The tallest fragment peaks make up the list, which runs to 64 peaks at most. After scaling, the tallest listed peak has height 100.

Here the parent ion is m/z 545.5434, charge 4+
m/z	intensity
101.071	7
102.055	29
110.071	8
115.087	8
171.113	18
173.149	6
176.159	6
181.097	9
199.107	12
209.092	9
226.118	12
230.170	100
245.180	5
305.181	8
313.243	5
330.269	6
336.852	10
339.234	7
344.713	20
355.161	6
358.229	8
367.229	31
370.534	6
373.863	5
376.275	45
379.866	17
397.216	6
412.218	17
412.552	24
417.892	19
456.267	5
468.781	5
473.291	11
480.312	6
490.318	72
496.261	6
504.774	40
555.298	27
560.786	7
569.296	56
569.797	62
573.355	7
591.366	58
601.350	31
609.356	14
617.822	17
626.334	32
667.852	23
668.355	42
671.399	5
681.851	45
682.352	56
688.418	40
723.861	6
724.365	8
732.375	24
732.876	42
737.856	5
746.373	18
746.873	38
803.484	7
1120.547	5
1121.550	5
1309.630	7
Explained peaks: 376.28 [y1+ +K[TMT6plex]], 490.32 [y2+ +N], 591.37 [y3+ +T], 688.42 [y4+ +P], 344.71 [y4++], 367.23 [b1+ +[TMT6plex]-H], 480.31 [b2+ +L], 609.36 [b3+ +E], 305.18 [b3++], 504.77 [b6++ +QRD], 336.85 [b6+++], 569.30 [b7++ +E], 379.87 [b7+++], 617.82 [b8++ +P], 412.22 [b8+++], 681.85 [b9++ +Q], 746.37 [b10++ +E], 473.29 [y2-NH3+], 573.36 [y3-H2O+], 496.26 [b6-NH3++], 1120.55 [b7-NH3+], 560.79 [b7-NH3++], 737.86 [b10-NH3++], 339.23 [a1+], 171.11 [PT-CO internal], 181.10 [PT-H2O internal], 199.11 [PT internal], 226.12 [PQ internal], 355.16 [EPQ internal], 101.07 [immonium Q], 102.06 [immonium E], 110.07 [immonium H], 230.17 [tag ion], 412.55 [b8+++ M+1], 569.80 [b7++ M+1], 682.35 [b9++ M+1], 1121.55 [b7-NH3+ M+1]
Rank 1: [TMT6plex]-HLEQRDEPQEPTNK[TMT6plex]
Confidence: very strong
Alternatives: none found
PTMs: a TMT 6/10/11-plex tag on the N-terminus and a TMT 6/10/11-plex tag on K14
Chemical formula: C87[13C]8H153N25[15N]2O31
Share of listed intensity explained: 70%
Protein match: Nucleoprotein TPR (Tpr, F1MA98)
Position in protein: 1623-1636
Species: Rattus norvegicus
Order not fixed by the main ion series: Q4-D6

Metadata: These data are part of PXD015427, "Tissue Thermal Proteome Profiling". Derived from Rattus norvegicus. Heated tissue or blood lysates processed with modified SP3, trypsin digestion, TMT10 labelling; shotgun LC-MS/MS on Q Exactive and Orbitrap Fusion Lumos. The digest was prepared with trypsin. Fragmentation by HCD.